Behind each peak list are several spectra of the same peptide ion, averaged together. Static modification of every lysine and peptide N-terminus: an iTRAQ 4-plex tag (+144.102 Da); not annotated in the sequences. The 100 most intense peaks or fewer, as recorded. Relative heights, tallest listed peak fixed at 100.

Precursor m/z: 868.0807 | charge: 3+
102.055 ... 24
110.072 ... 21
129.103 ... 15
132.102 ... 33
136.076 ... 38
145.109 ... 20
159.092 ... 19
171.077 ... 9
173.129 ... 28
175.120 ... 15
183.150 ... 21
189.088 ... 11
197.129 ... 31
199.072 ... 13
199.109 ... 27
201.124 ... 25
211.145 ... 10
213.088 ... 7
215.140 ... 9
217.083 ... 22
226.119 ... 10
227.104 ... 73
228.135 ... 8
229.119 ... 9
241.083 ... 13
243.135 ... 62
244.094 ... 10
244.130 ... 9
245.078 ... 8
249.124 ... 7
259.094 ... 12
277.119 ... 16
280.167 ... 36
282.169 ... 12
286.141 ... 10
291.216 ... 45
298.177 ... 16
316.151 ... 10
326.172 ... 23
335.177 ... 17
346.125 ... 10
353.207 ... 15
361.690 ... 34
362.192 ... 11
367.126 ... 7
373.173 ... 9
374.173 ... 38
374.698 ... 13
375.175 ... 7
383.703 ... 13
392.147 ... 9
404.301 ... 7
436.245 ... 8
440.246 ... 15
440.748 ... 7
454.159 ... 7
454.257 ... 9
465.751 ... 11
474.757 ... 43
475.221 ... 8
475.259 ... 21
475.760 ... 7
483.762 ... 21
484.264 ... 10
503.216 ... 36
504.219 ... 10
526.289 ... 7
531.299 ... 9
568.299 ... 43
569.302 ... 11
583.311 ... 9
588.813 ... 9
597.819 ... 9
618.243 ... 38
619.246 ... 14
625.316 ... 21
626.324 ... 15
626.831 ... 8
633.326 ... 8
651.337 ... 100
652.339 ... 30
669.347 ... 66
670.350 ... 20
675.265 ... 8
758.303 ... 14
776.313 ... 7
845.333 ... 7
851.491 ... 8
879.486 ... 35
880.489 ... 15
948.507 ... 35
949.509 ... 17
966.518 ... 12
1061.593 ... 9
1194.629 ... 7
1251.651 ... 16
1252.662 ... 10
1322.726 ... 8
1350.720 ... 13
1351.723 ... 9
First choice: HATNTPISIDGVPEFEDGTSEEL, 99%
Modified residues: only the fixed ones
Molecular formula: C109[13C]3H172N27[15N]O43
Share of listed intensity explained: 63%
Backbone bonds with an ion: 12 of 22
Fragment assignments:
imm. E 102.055
imm. H 110.072
y1+ 132.102
intact tag 145.109
y2-H2O+ 243.135
internal-PIS-H2O 280.167
b1+ 282.169
internal-IDG 286.141
internal-PIS 298.177
internal-SID 316.151
b5-H2O++ 326.172
b5++ 335.177
internal-SEE 346.125
b2+ 353.207
internal-SIDG 373.173
internal-PEF 374.173
b6-H2O++ 374.698
internal-PEF M+1 375.175
b6++ 383.703
internal-FED 392.147
b3-H2O+ 436.245
b7++ 440.246
b7++ M+1 440.748
b3+ 454.257
b8-H2O++ 474.757
b8-H2O++ M+1 475.259
b8-H2O++ M+2 475.760
b8++ 483.762
b8++ M+1 484.264
internal-PEFE 503.216
internal-PEFE M+1 504.219
internal-PISID 526.289
b9-H2O++ 531.299
b4+ 568.299
b4+ M+1 569.302
internal-PISIDG 583.311
b10-H2O++ 588.813
b10++ 597.819
internal-PEFED 618.243
internal-PEFED M+1 619.246
b5-H2O+ 651.337
b5-H2O+ M+1 652.339
b5+ 669.347
b5+ M+1 670.350
internal-PEFEDG 675.265
a7+ 851.491
b7+ 879.486
b7+ M+1 880.489
b8-H2O+ 948.507
b8-H2O+ M+1 949.509
b8+ 966.518
b9-H2O+ 1061.593
b10+ 1194.629
b11+ 1251.651
b11+ M+1 1252.662
a12+ 1322.726
b12+ 1350.720
b12+ M+1 1351.723

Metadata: Biological source: Plasmodium falciparum. Fragmentation type: HCD.